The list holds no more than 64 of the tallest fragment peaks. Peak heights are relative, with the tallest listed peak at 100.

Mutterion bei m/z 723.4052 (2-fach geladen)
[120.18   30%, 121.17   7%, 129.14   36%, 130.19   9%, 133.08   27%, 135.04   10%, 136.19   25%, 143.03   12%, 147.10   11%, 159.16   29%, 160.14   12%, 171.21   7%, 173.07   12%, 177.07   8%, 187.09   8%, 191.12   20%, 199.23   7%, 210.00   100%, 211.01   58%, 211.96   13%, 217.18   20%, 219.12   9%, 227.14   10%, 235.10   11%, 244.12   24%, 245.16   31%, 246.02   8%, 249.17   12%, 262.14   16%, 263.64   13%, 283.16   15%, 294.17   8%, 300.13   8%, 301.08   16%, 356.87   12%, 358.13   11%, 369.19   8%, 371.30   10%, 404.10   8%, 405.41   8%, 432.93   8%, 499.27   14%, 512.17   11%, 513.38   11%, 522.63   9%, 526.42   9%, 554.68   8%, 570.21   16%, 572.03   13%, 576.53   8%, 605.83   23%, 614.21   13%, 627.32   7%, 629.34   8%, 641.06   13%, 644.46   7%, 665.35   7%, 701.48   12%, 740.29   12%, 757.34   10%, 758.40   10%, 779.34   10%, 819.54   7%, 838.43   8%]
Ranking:
  FPLTNAIKDALAAT (very strong)
Mods: none; Elemental formula: C66H108N16O20; Precursor mass error: +2.3 ppm; Explained intensity: 18%; Bond coverage: 6 of 13; Protein match: Chitinase-3-like protein 1 (CHI3L1, P36222); Location: 370-383; Organism: Homo sapiens; Measured neutral mass: 1444.796 Da; Order not fixed by the main ion series: F1-P2, T4-A6, K8-L11, A13-T14
Peak identities:
y2-H2O	173.07
y2	191.12
a2	217.18
b2-H2O	227.14
y3-H2O	244.12
b2	245.16
y3	262.14
b3	358.13
b6-NH3	627.32
b6	644.46
b7	757.34

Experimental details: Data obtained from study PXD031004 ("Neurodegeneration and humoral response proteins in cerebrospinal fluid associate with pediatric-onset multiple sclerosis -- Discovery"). Source organism: Homo sapiens. Sample conditions: material: cerebrospinal fluid; time: first demyelinating attack. The protease used was trypsin. The instrument was Orbitrap Fusion. Fragment tolerance: 0.5 m/z.